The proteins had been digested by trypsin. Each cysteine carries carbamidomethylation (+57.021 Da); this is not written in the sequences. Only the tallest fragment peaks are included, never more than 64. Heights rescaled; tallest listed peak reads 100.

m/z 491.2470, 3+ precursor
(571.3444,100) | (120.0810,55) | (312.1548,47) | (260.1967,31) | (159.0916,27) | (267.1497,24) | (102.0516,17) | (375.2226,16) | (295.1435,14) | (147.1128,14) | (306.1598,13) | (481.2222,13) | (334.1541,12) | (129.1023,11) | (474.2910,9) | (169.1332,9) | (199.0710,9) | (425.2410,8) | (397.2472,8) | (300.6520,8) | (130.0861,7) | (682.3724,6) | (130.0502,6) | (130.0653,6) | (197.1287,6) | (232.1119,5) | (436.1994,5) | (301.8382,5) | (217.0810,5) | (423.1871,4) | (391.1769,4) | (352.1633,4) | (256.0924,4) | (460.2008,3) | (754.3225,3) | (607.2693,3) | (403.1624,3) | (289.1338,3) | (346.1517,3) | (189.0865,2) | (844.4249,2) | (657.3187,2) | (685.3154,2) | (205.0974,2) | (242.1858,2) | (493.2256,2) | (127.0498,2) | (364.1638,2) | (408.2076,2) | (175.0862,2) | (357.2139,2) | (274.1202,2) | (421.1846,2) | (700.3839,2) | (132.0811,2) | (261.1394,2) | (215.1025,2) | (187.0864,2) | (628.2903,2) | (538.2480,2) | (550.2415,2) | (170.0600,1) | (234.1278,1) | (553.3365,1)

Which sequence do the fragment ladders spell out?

Precursor m/z = 491.2470, charge = 3+, neutral mass = 1470.719 Da.

y ions in order from the C-terminus, measured from water plus a proton (19.018):
y1 147.1128: +128.0950 = K
y2 260.1967: +113.0839 = L/I
y3 375.2226: +115.0259 = D
y4 474.2910: +99.0684 = V
y5 571.3444: +97.0534 = P
y6 700.3839: +129.0395 = E
From: last y ion; to: whole peptide (MH+); difference: 771.34 = a gap that this step does not resolve

Stepping through the b ions from the N-terminus, beginning from a proton (1.007):
b2 295.1435: +294.1362 = a mass that would fit F + F
b3 481.2222: +186.0787 = W
b4 628.2903: +147.0681 = F
b5 685.3154: +57.0251 = G

Joining the ladders at b 685.3154 and y 700.3839: 87.03 = S

Partial sequence: [294.1362]WFGSEPVDLK. Read L as L or I.

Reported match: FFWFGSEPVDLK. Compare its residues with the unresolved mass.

294.1362 Da is FF, whose residues add up to 294.137.
Its calculated mass is 1470.718 Da, and the precursor gives 1470.719.

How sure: almost certain, 99%
Annotation:
  120.08 imm(F)
  129.10 y1-H2O
  130.09 y1-NH3
  147.11 y1
  159.09 imm(W)
  169.13 internal PV-CO
  189.09 internal SE-CO
  197.13 internal PV
  199.07 internal SE-H2O
  205.10 internal FG
  215.10 internal VD
  217.08 internal SE
  242.19 y2-H2O
  260.20 y2
  267.15 a2
  295.14 b2
  306.16 internal FW-CO
  312.15 internal PVD
  334.15 internal FW
  357.21 y3-H2O
  375.22 y3
  391.18 internal WFG
  425.24 internal PVDL
  474.29 y4
  481.22 b3
  553.34 y5-H2O
  571.34 y5
  628.29 b4
  657.32 a5
  682.37 y6-H2O
  685.32 b5
  700.38 y6